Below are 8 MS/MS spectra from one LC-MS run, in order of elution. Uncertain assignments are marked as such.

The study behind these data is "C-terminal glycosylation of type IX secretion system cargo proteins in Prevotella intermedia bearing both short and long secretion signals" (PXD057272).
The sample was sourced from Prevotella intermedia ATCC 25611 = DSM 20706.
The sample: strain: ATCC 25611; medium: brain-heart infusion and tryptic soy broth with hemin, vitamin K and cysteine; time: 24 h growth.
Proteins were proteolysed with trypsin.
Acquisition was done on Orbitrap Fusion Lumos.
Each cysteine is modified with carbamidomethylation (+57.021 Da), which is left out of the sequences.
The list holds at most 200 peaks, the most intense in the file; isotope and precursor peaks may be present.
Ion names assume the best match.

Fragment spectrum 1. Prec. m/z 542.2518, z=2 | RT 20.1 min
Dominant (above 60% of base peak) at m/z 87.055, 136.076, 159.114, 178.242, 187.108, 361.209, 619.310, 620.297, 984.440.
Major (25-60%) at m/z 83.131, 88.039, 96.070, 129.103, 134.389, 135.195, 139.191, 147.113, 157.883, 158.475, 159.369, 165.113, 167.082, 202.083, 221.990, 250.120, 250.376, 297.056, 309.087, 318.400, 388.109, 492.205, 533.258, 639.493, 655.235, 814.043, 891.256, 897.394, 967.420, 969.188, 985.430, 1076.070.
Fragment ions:
a2 159.114
y9 984.440
b2 187.108
immonium N 87.055
y8 897.394
y1 147.113
precursor-H2O++ 533.258
y1-H2O 129.103
y9-NH3 967.420
Leading candidate: VSTTNM(+15.99)ETGK 0.40

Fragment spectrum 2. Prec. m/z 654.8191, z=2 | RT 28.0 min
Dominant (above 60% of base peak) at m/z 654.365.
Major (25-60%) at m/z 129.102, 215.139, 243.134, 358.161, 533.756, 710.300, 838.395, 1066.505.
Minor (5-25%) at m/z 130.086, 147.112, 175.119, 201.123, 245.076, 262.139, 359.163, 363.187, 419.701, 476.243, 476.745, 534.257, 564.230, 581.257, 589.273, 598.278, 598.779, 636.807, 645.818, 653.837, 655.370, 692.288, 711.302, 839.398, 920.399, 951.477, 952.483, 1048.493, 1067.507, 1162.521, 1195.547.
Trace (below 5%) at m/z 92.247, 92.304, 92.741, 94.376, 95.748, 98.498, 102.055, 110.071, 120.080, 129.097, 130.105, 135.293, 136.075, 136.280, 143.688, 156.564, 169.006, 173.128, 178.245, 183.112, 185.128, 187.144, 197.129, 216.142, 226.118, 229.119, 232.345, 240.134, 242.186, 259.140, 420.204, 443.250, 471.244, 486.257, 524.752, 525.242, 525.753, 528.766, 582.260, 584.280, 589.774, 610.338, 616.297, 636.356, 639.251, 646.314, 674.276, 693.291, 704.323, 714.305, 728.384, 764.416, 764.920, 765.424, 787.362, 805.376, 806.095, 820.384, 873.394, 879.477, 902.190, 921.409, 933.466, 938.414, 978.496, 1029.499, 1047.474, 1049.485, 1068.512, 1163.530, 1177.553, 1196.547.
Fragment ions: none made
Leading candidate: unidentified

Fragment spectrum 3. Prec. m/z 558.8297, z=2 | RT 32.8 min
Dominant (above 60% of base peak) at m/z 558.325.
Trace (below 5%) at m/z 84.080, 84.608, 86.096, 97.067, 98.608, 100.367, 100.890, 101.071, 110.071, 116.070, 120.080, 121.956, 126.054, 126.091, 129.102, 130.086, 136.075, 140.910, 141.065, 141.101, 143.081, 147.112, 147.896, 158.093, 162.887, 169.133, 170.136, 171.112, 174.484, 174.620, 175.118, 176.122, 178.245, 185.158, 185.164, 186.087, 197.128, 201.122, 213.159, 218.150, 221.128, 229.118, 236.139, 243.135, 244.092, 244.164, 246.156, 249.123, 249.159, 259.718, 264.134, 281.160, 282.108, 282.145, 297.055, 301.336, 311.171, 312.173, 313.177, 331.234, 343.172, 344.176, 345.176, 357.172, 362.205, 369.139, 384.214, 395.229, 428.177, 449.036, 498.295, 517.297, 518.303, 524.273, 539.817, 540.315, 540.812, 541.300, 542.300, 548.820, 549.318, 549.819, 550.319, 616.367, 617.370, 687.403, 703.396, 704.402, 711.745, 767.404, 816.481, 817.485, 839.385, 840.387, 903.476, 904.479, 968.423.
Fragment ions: none made
Leading candidate: none found

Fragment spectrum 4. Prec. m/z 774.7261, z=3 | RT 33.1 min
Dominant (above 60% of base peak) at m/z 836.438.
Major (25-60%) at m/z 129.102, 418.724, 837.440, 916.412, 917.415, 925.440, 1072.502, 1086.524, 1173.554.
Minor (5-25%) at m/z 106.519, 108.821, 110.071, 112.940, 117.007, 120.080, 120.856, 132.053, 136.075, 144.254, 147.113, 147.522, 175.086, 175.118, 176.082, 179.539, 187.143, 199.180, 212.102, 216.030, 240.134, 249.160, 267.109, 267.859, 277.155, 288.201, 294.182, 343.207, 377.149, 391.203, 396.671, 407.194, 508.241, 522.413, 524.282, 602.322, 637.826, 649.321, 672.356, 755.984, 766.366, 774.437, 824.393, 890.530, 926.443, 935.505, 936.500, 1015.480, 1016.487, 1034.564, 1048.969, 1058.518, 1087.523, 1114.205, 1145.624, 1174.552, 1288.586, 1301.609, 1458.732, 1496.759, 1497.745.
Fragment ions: none made
Leading candidate: unknown

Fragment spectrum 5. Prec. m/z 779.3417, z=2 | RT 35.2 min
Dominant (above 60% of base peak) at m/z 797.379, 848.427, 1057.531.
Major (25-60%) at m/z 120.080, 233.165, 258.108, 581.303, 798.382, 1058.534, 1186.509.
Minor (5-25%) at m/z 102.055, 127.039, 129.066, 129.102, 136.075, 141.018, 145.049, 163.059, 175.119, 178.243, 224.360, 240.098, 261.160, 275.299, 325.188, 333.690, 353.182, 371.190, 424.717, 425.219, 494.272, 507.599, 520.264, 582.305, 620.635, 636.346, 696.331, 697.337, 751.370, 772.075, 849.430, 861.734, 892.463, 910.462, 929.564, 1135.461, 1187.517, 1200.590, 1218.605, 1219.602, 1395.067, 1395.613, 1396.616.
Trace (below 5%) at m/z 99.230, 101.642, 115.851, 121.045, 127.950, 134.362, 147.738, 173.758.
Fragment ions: none made
Leading candidate: not identified

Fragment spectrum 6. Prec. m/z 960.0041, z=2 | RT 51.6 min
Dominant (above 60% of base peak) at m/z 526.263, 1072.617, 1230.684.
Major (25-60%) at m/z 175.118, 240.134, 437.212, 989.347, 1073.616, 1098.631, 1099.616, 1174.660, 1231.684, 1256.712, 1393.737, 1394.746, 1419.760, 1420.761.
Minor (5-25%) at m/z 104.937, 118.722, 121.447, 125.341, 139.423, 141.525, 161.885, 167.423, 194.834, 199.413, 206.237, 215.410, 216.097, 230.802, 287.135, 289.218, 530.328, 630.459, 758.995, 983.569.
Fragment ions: none made
Leading candidate: no peptide assigned

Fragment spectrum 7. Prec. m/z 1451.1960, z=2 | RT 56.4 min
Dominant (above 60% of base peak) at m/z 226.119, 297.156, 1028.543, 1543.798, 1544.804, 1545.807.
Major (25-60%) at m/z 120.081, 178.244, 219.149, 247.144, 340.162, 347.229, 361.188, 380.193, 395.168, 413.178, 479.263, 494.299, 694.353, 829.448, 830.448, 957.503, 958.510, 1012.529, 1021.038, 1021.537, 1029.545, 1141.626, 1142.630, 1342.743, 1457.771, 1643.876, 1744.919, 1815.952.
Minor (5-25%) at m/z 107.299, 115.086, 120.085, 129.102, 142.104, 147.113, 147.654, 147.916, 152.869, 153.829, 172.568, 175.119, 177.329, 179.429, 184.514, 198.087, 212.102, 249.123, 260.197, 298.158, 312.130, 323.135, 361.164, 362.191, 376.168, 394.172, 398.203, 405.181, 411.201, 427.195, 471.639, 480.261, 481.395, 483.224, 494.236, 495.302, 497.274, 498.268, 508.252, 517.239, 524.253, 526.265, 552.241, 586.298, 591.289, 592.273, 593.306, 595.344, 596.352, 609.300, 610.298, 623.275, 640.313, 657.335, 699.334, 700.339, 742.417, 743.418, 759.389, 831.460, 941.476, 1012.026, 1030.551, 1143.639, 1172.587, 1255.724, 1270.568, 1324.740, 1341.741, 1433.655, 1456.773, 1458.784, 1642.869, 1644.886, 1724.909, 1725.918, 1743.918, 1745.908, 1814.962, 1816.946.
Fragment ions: none made
Leading candidate: not identified

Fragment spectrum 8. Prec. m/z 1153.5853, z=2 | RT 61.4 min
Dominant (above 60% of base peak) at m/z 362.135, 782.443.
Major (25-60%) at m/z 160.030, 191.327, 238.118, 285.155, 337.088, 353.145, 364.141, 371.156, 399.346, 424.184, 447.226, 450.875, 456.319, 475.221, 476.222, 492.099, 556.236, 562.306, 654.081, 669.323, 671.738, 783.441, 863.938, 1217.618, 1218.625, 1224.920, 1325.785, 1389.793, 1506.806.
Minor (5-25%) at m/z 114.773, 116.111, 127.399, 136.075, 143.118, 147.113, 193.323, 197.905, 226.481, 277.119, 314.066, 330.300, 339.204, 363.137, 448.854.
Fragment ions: none made
Leading candidate: unassigned